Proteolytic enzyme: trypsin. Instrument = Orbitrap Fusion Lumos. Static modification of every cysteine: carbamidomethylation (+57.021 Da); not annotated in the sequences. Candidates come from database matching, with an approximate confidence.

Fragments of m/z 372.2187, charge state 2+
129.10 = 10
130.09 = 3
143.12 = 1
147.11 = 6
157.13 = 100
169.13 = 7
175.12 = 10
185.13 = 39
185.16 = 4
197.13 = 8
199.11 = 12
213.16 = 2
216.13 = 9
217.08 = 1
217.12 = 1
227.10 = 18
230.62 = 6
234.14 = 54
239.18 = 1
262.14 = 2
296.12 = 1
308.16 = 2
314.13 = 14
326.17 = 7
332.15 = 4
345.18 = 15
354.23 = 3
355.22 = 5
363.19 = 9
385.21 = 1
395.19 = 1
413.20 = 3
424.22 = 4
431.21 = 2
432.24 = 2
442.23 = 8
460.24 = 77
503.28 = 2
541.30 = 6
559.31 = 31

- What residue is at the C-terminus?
  Lysine, K.

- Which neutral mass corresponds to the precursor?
  742.423 Da, from (m/z − 1.00728) × 2.

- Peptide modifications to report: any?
  No, nothing to report.

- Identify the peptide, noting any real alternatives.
  AIVPESK 98%

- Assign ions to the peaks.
  a2 = 157.13 | y4 = 460.24 | y2 = 234.14 | b2 = 185.13 | y5 = 559.31 | int. PE = 227.10 | y3-H2O = 345.18 | int. PES = 314.13 | int. PE-CO = 199.11 | y1-H2O = 129.10 | y2-H2O = 216.13 | y3 = 363.19 | y4-H2O = 442.23 | int. VP = 197.13 | int. VP-CO = 169.13 | int. VPE = 326.17 | y1 = 147.11 | y5-H2O = 541.30 | y4^2+ = 230.62 | int. IV-CO = 185.16 | int. VPES = 413.20 | y1-NH3 = 130.09 | int. VPE-H2O = 308.16 | int. IV = 213.16 | int. ES = 217.08 | int. PES-H2O = 296.12 | y2-NH3 = 217.12

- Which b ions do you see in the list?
  b2.